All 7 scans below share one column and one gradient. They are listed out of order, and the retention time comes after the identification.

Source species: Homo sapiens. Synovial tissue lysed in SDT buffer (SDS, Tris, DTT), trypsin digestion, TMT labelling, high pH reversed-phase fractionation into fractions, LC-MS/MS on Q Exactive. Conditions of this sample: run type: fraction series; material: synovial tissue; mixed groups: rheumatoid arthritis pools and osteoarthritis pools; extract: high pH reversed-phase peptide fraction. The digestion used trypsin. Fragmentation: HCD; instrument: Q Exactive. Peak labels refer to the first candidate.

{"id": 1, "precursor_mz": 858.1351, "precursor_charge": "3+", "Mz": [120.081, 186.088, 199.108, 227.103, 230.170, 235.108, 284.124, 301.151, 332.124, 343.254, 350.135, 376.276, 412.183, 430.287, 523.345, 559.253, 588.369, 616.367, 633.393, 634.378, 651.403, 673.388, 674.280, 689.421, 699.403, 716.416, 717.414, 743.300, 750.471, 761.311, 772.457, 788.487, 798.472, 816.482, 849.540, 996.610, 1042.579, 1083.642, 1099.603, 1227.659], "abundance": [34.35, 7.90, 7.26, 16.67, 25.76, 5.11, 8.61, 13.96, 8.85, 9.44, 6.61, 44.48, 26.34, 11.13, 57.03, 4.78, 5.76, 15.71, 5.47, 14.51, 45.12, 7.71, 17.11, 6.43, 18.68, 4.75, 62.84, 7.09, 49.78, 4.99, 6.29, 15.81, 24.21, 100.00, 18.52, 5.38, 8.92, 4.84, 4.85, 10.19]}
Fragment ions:
120.081 → immonium F
186.088 → internal GQ
199.108 → internal PE-28
227.103 → internal PE
230.170 → whole tag
235.108 → internal SF
284.124 → internal PEG
332.124 → internal FDS-18
343.254 → b1
350.135 → internal FDS
376.276 → y1
412.183 → internal PEGQ
430.287 → b2
523.345 → y2
559.253 → internal PEGQF
588.369 → a3
616.367 → b3
633.393 → y3-18
634.378 → y3-17
651.403 → y3
674.280 → internal PEGQFD
689.421 → a4
699.403 → b4-18
717.414 → b4
750.471 → y4
788.487 → a5
798.472 → b5-18
816.482 → b5
849.540 → y5
996.610 → y6
1042.579 → b7
1083.642 → y7
1099.603 → b8
1227.659 → b9
Match: [TMT6plex]-LSWTVPEGQFDSFVVQFK[TMT6plex] [99%]
Eluted at 55.5 min

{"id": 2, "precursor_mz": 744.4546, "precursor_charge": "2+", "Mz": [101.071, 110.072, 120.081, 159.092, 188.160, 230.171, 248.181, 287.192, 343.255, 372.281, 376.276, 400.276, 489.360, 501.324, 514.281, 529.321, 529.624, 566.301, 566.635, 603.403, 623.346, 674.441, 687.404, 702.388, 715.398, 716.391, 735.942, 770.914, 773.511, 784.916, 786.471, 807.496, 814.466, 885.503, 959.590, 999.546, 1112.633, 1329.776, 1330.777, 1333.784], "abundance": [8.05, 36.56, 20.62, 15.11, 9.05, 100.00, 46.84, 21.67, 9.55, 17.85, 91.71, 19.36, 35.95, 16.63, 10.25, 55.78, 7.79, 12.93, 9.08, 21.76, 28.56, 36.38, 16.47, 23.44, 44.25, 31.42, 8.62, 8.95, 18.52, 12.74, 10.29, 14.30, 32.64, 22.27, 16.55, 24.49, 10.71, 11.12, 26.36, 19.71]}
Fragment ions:
159.092 → immonium W
230.171 → whole tag
287.192 → b1
372.281 → a2
376.276 → y1
400.276 → b2
489.360 → y2
501.324 → a3
529.321 → b3
603.403 → y3
674.441 → y4
687.404 → a4
715.398 → b4
735.942 → precursor-17(2+)
773.511 → y5
786.471 → a5
814.466 → b5
885.503 → b6
959.590 → y6
999.546 → b7
1112.633 → b8
Match: [TMT6plex]-GLEWVANIK[TMT6plex] [99%]
Eluted at 42.8 min

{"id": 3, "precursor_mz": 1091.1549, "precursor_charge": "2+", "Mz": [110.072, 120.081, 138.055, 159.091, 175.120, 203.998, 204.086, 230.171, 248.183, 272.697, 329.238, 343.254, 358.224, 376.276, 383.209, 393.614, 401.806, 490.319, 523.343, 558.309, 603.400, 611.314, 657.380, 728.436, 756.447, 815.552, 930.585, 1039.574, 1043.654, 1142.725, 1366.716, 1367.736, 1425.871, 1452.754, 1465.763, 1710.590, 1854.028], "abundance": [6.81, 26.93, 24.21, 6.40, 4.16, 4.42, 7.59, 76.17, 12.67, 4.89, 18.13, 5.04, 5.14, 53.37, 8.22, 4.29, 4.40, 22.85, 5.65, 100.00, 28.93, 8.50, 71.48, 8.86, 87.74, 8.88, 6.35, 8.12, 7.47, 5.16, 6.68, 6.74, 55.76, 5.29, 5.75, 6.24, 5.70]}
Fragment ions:
159.091 → immonium W
230.171 → whole tag
329.238 → b1
376.276 → y1
383.209 → internal VPW
490.319 → y2
558.309 → b3
603.400 → y3
657.380 → b4
756.447 → b5
815.552 → y5
930.585 → y6
1039.574 → b7
1043.654 → y7
1142.725 → y8
1425.871 → y10
Match: [TMT6plex]-VNDVVPWVLDVILNK[TMT6plex] [99%]
Eluted at 57.9 min

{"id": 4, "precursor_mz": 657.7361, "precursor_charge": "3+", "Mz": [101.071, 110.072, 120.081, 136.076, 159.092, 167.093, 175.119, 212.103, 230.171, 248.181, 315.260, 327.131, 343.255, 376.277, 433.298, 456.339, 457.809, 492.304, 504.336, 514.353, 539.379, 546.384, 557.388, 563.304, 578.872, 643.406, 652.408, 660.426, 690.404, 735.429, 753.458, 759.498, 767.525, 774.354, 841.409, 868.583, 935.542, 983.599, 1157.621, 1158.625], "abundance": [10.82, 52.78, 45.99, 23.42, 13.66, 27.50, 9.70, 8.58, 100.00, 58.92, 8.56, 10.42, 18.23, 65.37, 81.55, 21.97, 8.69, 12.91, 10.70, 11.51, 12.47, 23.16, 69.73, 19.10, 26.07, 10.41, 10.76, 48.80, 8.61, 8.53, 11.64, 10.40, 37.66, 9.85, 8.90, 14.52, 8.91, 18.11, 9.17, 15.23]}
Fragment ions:
101.071 → immonium Q
230.171 → whole tag
315.260 → a1
343.255 → b1
376.277 → y1
433.298 → y2
456.339 → b2
539.379 → b3-18
546.384 → y3
557.388 → b3
643.406 → y4-17
660.426 → y4
759.498 → y5
767.525 → b5
983.599 → b7
Match: [TMT6plex]-ILTPLTDQTVNLGK[TMT6plex] [99%]
Eluted at 42.6 min

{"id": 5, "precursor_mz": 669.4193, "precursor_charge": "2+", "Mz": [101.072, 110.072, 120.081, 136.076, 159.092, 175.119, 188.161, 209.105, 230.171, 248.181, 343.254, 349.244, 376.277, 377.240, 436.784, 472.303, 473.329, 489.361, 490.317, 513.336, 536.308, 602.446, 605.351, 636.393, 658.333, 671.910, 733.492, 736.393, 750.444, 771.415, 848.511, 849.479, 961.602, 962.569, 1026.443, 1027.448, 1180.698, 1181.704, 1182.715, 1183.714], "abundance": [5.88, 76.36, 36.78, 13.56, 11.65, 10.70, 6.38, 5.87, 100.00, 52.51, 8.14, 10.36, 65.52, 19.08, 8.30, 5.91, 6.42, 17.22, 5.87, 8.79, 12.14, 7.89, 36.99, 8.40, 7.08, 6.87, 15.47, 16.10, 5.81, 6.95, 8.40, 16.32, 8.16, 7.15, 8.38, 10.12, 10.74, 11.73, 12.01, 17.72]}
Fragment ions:
120.081 → immonium F
230.171 → whole tag
349.244 → a1
376.277 → y1
377.240 → b1
489.361 → y2
602.446 → y3
605.351 → b3
733.492 → y4
736.393 → b4
848.511 → y5
849.479 → b5
961.602 → y6
962.569 → b6
Match: [TMT6plex]-FLDMLIK[TMT6plex] [99%]
Eluted at 54.2 min

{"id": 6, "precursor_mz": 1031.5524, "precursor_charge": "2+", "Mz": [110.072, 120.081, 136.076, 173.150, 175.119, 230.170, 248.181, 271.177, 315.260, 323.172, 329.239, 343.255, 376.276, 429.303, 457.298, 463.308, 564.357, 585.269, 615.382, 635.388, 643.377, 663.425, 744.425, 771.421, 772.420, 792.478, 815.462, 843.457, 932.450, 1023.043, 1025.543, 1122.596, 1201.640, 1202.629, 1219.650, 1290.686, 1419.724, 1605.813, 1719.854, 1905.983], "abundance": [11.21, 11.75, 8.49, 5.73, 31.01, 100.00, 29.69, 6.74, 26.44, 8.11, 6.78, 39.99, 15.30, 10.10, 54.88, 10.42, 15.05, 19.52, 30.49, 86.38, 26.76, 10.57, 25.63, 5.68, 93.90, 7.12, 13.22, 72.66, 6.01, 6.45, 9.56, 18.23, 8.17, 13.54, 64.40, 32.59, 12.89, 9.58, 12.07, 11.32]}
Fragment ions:
120.081 → immonium F
175.119 → y1
230.170 → whole tag
271.177 → y2-17
315.260 → a1
323.172 → internal APPG
343.255 → b1
429.303 → a2
457.298 → b2
585.269 → internal PPGAFD
615.382 → a3
635.388 → y5
643.377 → b3
744.425 → a4
772.420 → b4
815.462 → a5
843.457 → b5
1023.043 → precursor-17(2+)
1025.543 → y9
1122.596 → y10
1201.640 → y11-18
1202.629 → y11-17
1219.650 → y11
1290.686 → y12
1419.724 → y13
1605.813 → y14
1719.854 → y15
Match: [TMT6plex]-LNWEAPPGAFDSFLLR [99%]
Eluted at 55.3 min

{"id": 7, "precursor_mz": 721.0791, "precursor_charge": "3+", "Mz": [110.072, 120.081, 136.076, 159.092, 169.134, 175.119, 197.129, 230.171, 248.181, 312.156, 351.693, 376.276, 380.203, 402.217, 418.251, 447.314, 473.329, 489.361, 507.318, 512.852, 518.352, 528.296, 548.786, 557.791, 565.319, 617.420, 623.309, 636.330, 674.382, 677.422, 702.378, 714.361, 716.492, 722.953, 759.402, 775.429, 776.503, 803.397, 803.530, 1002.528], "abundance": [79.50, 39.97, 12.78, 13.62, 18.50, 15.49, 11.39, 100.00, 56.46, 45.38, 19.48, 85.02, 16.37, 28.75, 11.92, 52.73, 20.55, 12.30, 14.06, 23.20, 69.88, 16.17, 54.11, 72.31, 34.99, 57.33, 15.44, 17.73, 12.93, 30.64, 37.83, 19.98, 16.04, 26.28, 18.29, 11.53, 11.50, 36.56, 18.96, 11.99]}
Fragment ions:
110.072 → immonium H
120.081 → immonium F
169.134 → internal PV-28
197.129 → internal PV
230.171 → whole tag
312.156 → internal PVD
351.693 → b4(2+)
376.276 → y1
402.217 → b5(2+)
418.251 → b2
447.314 → y2
518.352 → y3
548.786 → b8-18(2+)
557.791 → b8(2+)
565.319 → b3
617.420 → y4
623.309 → b9(2+)
674.382 → a4
702.378 → b4
714.361 → b11-18(2+)
716.492 → y5
Match: [TMT6plex]-TSFHTPVDMLSVVAAK[TMT6plex] [99%]
Eluted at 44.4 min